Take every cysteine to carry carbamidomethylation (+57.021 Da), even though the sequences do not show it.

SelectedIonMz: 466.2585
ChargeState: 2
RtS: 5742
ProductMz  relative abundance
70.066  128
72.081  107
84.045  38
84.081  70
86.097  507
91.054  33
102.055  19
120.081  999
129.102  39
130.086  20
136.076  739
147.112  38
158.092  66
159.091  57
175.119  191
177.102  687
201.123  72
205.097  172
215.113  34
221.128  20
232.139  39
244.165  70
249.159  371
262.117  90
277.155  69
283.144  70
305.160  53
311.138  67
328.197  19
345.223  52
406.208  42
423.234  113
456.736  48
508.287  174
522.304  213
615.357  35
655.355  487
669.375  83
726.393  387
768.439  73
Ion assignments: [(175.119, "y1"), (232.139, "y2"), (345.223, "y3"), (508.287, "y4"), (655.355, "y5"), (768.439, "y6"), (277.155, "b2"), (158.092, "y1-NH3"), (215.113, "y2-NH3"), (328.197, "y3-NH3"), (406.208, "b3-H2O"), (249.159, "a2"), (283.144, "internal FY-CO"), (311.138, "internal FY"), (86.097, "imm(L/I)"), (120.081, "imm(F)"), (136.076, "imm(Y)")]
Likeliest peptide: YLFYLGR
Confidence: highly likely
Not ruled out: -
PTMs: none
Calculated monoisotopic mass: 930.4963 Da
Error: +6.6 ppm
Intensity explained: 61%
Measured neutral mass: 930.502 Da
Order not shown by the fragments: none

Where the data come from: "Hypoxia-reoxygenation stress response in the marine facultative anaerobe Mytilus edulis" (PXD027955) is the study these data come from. The sample under study is from Mytilus edulis. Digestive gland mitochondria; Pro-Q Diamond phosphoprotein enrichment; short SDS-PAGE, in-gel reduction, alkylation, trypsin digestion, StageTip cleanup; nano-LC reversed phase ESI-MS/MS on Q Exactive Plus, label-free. The sample: material: digestive gland mitochondria; extract: phosphoprotein enrichment; treatment: normoxic control. enzyme=trypsin.